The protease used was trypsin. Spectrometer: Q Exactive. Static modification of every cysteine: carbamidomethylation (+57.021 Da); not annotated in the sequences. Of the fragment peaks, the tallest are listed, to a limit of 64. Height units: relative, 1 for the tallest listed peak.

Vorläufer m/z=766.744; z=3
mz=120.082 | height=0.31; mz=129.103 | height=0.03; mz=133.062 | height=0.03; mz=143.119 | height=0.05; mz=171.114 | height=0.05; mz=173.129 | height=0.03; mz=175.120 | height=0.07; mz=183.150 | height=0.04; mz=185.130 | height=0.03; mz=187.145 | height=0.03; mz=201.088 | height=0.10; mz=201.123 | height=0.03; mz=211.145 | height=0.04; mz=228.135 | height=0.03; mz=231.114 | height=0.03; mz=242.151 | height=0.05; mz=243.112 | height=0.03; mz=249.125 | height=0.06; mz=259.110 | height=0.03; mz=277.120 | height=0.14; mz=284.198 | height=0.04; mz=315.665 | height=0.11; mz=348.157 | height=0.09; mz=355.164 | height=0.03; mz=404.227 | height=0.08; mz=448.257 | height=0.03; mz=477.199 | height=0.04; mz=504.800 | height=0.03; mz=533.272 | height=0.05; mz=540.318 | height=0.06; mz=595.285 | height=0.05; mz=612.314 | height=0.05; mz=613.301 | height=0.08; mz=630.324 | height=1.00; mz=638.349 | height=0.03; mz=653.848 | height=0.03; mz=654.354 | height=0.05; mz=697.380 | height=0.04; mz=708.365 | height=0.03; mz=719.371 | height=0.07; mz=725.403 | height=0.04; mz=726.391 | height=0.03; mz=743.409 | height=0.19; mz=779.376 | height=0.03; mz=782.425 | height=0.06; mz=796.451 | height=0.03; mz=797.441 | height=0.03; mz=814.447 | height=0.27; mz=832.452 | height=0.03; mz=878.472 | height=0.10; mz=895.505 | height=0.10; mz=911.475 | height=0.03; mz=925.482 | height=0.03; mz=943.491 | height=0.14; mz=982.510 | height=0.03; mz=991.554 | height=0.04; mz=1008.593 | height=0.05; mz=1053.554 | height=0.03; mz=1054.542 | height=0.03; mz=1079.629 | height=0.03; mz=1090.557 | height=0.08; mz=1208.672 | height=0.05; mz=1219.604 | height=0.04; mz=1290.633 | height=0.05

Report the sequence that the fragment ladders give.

The precursor has m/z 766.744 and charge 3+, which gives a neutral mass of 2297.210 Da.

y series, C-terminal end first, starting from the mass of water plus a proton (19.018):
y1 175.120: +156.102 = R
y3 404.227: +229.107 = a mass that would fit Q + T
y4 533.272: +129.045 = E
y5 630.324: +97.052 = P
y6 743.409: +113.085 = L/I
y7 814.447: +71.038 = A
y8 943.491: +129.044 = E
y9 1090.557: +147.066 = F
y10 1219.604: +129.047 = E
y11 1290.633: +71.029 = A
Remaining mass between the last y ion and MH+: 1007.58 = a stretch that the mass alone does not identify

From the N-terminus, the b series, with one proton (1.007) as its origin:
b2 171.114: +170.107 = a mass that would fit A + V, or G + L/I
b3 284.198: +113.084 = L/I
b5 540.318: +256.120 = tentatively Q + Q
b7 782.425: +242.107 = a mass that would fit E + L/I, or N + Q
b8 895.505: +113.080 = L/I
b9 1008.593: +113.088 = L/I
b10 1079.629: +71.036 = A
b11 1208.672: +129.043 = E

Partial sequence: [gap 170.107]L[gap 256.120][gap 242.107]LLAEFEALPE[gap 229.107]R. Any L could be I.

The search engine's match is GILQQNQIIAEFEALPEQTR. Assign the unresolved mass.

- GI: calculated 170.106, observed 170.107
- QQ: calculated 256.117, observed 256.120
- NQ: calculated 242.102, observed 242.107
- QT: calculated 229.106, observed 229.107
Peptide mass: 2297.202 Da (calculated).

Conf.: confident
Assignments:
imm F 120.082
a2 143.119
b2 171.114
y1 175.120
internal-LP-CO 183.150
internal-IA 185.130
internal-AE 201.088
internal-LP 211.145
internal-LQ 242.151
internal-QN 243.112
internal-EF-CO 249.125
internal-EF-H2O 259.110
internal-EF 277.120
b3 284.198
y5++ 315.665
internal-AEF 348.157
internal-PEQ 355.164
y3 404.227
internal-AEFE 477.199
y4 533.272
b5 540.318
y5-H2O 612.314
y5-NH3 613.301
y5 630.324
y6-H2O 725.403
y6 743.409
b7 782.425
y7 814.447
b8-NH3 878.472
b8 895.505
y8-H2O 925.482
y8 943.491
b9-NH3 991.554
b9 1008.593
b10 1079.629
y9 1090.557
b11 1208.672
y10 1219.604
y11 1290.633